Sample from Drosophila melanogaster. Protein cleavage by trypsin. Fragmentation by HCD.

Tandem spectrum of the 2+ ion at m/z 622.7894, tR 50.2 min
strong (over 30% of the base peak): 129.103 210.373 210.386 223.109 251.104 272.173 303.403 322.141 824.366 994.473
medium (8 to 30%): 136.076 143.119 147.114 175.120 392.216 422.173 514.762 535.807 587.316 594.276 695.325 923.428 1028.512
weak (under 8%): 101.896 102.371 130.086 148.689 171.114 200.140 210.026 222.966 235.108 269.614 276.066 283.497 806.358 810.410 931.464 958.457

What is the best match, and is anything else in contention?
SYAVETSDGTSK (99%)

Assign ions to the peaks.
129.103	y1-H2O
130.086	y1-NH3
136.076	immonium Y
143.119	internal-AV-CO
147.114	y1
171.114	internal-AV
223.109	a2
235.108	internal-YA
251.104	b2
322.141	b3
392.216	y4
594.276	y6
695.325	y7
806.358	y8-H2O
824.366	y8
923.428	y9
994.473	y10

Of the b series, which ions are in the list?
b2 and b3.

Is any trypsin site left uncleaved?
There are none.

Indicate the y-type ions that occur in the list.
y1, y4, y6, y7, y8, y9 and y10.